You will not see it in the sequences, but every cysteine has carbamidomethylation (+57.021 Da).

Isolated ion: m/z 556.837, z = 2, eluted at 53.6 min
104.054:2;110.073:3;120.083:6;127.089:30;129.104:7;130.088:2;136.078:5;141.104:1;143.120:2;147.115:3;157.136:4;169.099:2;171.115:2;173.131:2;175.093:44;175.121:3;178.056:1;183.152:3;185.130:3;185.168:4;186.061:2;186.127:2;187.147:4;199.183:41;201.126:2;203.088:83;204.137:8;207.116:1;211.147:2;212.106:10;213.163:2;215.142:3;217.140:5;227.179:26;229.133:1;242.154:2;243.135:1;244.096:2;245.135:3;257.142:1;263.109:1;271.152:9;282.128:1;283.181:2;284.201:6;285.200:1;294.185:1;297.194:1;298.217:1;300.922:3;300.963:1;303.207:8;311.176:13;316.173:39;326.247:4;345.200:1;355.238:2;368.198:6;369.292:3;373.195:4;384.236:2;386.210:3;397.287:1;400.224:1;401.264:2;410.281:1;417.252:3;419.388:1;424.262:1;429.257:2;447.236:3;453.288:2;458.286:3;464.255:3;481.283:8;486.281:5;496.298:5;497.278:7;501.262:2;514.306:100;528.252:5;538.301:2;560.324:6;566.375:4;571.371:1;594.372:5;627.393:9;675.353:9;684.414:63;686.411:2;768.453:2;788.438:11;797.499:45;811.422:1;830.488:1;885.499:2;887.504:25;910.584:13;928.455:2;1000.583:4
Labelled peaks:
y1 +K	147.115
y2 +G	204.137
y3 +V	303.207
y4 +N	417.252
y5 +P	514.306
y6 +I	627.393
y7 +G	684.414
y8 +L	797.499
y9 +I	910.584
b2 +AM	203.088
b3 +I	316.173
b4 +L	429.257
b5 +G	486.281
y1-18	129.104
y1-17	130.088
y2-18	186.127
y4-17	400.224
y5-17	497.278
a2	175.093
a4	401.264
a5	458.286
int. LG-28	143.120
int. LG	171.115
int. IP-28	183.152
int. IL-28	199.183
int. IP	211.147
int. PN	212.106
int. MI-28	217.140
int. IL	227.179
int. MI	245.135
int. ILG	284.201
int. PNV	311.176
int. PNVG	368.198
int. ILGI	397.287
int. IPNV	424.262
imm. M	104.054
Call: AMILGIPNVGK (confident, 99%)
Elemental formula: C50H89N13O13S; Share of listed intensity explained: 71%; Cleavages seen: 9 of 10; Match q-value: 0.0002; Source protein: Ribosome biogenesis GTPase A (ylqF, A0A1D2LWK7); Position in protein: 123-133; Order not shown by the fragments: A1-M2

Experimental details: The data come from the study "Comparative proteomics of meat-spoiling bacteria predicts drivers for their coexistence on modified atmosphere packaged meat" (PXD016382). Experimental condition: material: bacterial cells; medium: meat simulation medium; time: exponential growth phase. The proteins were cleaved with trypsin. How were the spectra acquired? On Q Exactive HF-X, using HCD.